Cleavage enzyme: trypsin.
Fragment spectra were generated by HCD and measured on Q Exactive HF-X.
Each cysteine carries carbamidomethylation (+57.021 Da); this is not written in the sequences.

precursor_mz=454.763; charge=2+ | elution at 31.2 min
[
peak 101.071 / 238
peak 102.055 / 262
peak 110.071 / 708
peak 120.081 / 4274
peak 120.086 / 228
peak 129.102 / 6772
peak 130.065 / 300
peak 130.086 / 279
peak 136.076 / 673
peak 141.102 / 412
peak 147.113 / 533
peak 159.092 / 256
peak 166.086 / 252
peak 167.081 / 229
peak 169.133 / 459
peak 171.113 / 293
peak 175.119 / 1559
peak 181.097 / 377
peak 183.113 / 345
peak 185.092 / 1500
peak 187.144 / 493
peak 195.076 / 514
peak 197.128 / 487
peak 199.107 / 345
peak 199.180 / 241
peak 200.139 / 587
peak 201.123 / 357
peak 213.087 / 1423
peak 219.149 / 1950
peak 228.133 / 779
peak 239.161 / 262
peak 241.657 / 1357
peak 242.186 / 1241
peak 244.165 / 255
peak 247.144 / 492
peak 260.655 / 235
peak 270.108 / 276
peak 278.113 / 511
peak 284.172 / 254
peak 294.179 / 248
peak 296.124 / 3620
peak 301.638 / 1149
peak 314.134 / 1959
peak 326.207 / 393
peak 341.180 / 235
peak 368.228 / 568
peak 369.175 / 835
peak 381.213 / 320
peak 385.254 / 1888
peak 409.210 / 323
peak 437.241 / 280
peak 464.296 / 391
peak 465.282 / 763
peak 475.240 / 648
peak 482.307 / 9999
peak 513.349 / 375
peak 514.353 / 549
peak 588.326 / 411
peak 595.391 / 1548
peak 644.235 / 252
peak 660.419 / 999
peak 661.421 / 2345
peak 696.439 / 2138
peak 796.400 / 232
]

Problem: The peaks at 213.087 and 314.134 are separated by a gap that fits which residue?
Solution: For a gap of 101.047, the match is threonine (T), with residue mass 101.048.

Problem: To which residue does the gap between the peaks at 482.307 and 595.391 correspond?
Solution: The gap is 113.084, which matches leucine or isoleucine (L/I), residue mass 113.084.

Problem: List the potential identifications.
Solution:
#1 DPTLPPLR (0.98)

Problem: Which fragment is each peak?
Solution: y1 = 175.119, y3 = 385.254, y4 = 482.307, y4(2+) = 241.657, y5 = 595.391, y6 = 696.439, b2 = 213.087, b3 = 314.134, y3-NH3 = 368.228, y4-H2O = 464.296, y4-NH3 = 465.282, b2-H2O = 195.076, b3-H2O = 296.124, b4-H2O = 409.210, a2 = 185.092, internal PT-CO = 171.113, internal PT-H2O = 181.097, internal PT = 199.107

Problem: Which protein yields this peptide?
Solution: Complement C3 (c3.L, A0A1L8H349), residues 420 to 427.

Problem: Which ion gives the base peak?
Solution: You are looking at y4 at m/z 482.307, which corresponds to the last 4 residues (PPLR), charge 1+.

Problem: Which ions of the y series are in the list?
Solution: y1, y3, y4, y5 and y6.

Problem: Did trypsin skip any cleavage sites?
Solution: Zero.